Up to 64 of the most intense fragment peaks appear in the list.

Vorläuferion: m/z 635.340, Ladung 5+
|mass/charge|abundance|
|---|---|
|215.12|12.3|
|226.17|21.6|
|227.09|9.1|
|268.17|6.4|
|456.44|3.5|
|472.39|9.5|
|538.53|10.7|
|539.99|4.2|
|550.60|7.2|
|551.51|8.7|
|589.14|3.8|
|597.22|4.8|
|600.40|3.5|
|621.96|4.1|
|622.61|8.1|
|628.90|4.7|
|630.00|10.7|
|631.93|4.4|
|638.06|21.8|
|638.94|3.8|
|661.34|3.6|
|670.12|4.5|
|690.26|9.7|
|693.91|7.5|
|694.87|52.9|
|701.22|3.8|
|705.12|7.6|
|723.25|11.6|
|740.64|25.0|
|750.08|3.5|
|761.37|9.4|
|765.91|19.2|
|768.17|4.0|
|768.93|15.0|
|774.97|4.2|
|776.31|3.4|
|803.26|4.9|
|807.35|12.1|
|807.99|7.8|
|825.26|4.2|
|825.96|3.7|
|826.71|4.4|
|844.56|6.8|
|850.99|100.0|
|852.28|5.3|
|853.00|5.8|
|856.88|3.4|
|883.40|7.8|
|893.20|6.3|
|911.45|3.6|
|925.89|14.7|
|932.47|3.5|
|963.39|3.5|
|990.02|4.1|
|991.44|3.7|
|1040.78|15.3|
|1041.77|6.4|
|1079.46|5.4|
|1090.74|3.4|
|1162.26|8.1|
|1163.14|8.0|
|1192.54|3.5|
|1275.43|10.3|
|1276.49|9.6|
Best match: LTAIPKPEGSVTDVDLKDVNRDSVEYLAK (99%)
Chemical formula: C139H230N36O48
Intensity explained: 30%
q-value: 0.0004
Protein match: Probable desiccation-related protein LEA14 (LEA14, O03983)
Organism: Arabidopsis thaliana
Precursor neutral mass: 3171.664 Da
What each peak is: 215.12 (b2) | 268.17 (b3-H2O) | 768.93 (y13²⁺) | 850.99 (b24³⁺) | 925.89 (y25³⁺) | 932.47 (y16²⁺) | 1040.78 (y18²⁺) | 1162.26 (y21²⁺) | 1275.43 (y23²⁺)

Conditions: Organism(s): Arabidopsis thaliana. The sample: genotype: DCS5 overexpression (YFP tag); treatment: immunoprecipitation bait DCS5 (YFP tag). The proteins were cleaved with trypsin. Instrument = Orbitrap Fusion; fragmentation = HCD. Fragment masses are of low resolution, good to about 0.5 m/z.